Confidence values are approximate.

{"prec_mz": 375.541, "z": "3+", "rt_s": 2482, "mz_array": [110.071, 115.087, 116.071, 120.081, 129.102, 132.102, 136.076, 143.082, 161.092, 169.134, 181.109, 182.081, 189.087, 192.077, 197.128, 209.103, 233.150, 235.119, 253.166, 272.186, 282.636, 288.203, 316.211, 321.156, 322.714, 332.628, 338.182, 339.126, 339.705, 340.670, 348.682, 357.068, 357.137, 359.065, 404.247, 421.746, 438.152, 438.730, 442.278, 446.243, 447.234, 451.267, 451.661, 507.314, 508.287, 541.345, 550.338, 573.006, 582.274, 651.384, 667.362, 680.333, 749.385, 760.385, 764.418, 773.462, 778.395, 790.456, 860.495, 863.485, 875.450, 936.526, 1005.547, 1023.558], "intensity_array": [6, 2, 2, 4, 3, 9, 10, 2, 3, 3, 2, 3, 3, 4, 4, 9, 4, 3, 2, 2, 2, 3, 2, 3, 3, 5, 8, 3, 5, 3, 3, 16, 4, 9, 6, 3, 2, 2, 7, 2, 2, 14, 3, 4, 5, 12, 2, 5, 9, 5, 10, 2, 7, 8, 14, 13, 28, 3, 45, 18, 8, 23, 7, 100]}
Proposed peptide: TSERTVLRY
Assignment confidence: very high
Modified residues: none
Formula: C48H81N15O16
Matched intensity: 37%
Cleavages seen: 8 of 8
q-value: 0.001
Taxon: Homo sapiens
Neutral mass: 1123.601 Da
Order taken from the database: none
Explained peaks:
182.081	y1
338.182	y2
451.267	y3
550.338	y4
651.384	y5
404.247	y6++
936.526	y7
1023.558	y8
189.087	b2
321.156	y2-NH3
790.456	y6-NH3
1005.547	y8-H2O
161.092	a2
136.076	Y immonium

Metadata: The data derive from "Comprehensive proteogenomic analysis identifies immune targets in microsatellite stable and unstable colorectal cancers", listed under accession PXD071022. Organism: Homo sapiens. Sample conditions: material: primary tumor tissue (colon); clinical group: colorectal adenocarcinoma; extract: HLA class I peptides (W6/32 immunoprecipitation). Digestion protocol: none (no protease). The measurements were made on Orbitrap Ascend.